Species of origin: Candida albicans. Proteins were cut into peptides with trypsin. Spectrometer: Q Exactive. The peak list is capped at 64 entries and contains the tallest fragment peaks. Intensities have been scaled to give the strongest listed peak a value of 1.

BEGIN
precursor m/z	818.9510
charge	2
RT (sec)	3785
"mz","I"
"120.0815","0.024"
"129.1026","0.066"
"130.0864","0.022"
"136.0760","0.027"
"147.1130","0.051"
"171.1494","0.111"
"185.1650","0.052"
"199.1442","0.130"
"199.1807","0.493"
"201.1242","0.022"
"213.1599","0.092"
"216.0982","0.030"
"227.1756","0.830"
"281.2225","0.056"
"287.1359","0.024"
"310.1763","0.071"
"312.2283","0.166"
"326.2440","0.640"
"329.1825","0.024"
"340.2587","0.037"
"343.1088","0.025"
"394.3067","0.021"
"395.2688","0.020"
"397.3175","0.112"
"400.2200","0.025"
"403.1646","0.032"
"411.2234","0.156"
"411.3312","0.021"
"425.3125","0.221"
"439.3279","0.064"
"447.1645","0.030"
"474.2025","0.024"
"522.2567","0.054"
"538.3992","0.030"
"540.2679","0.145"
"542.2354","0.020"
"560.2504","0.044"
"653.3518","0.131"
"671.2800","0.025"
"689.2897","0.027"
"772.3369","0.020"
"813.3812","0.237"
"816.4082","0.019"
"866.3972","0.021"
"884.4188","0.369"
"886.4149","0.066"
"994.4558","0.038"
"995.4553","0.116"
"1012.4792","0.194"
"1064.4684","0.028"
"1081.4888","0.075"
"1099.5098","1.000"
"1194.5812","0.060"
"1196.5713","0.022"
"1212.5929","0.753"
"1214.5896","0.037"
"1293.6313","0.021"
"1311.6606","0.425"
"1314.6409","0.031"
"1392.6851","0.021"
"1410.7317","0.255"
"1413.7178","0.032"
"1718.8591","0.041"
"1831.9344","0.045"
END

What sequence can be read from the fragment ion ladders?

Neutral mass 1635.887 Da (precursor m/z 818.9510, 2+).

y ions read from the C-terminal end; the starting point is water plus a proton (19.018):
y1 147.1130: +128.0952 = K
y2 310.1763: +163.0633 = Y
y3 411.2234: +101.0471 = T
y4 540.2679: +129.0445 = E
y5 653.3518: +113.0839 = L/I
y6 813.3812: +160.0294 = C(+57.02)
y7 884.4188: +71.0376 = A
y8 1012.4792: +128.0604 = Q
y9 1099.5098: +87.0306 = S
y10 1212.5929: +113.0831 = L/I
y11 1311.6606: +99.0677 = V
y12 1410.7317: +99.0711 = V
Step from the final y ion to the whole peptide (MH+): 226.16 = possibly L/I + L/I

From the N-terminus, the b series, with one proton (1.007) as its origin:
b2 227.1756: +226.1683 = possibly L/I + L/I
b3 326.2440: +99.0684 = V
b4 425.3125: +99.0685 = V
b5 538.3992: +113.0867 = L/I

From these steps alone: <226.1683>VVLSQAC(+57.02)LETYK. L stands for leucine or isoleucine, which have the same mass.

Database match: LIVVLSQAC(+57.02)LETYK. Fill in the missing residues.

LI accounts for the 226.1683 gap (calc. 226.168).
Its calculated mass is 1635.891 Da, and the precursor gives 1635.887.

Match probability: 99%
Peak annotations: y1 147.11 | y2 310.18 | y3 411.22 | y4 540.27 | y5 653.35 | y6 813.38 | y7 884.42 | y8 1012.48 | y9 1099.51 | y10 1212.59 | y11 1311.66 | y12 1410.73 | b2 227.18 | b3 326.24 | b4 425.31 | b5 538.40 | y1-H2O 129.10 | y1-NH3 130.09 | y4-H2O 522.26 | y8-NH3 995.46 | y10-H2O 1194.58 | a2 199.18 | a4 397.32 | internal VV-CO 171.15 | internal IV-CO 185.17 | internal VV 199.14 | internal LS 201.12 | internal IV 213.16 | internal SQ 216.10 | internal SQA 287.14 | internal IVV 312.23 | internal LSQ 329.18 | internal LSQA 400.22 | internal C(+57.02)LE 403.16 | internal SQAC(+57.02) 447.16 | internal AC(+57.02)LE 474.20 | imm(Y) 136.08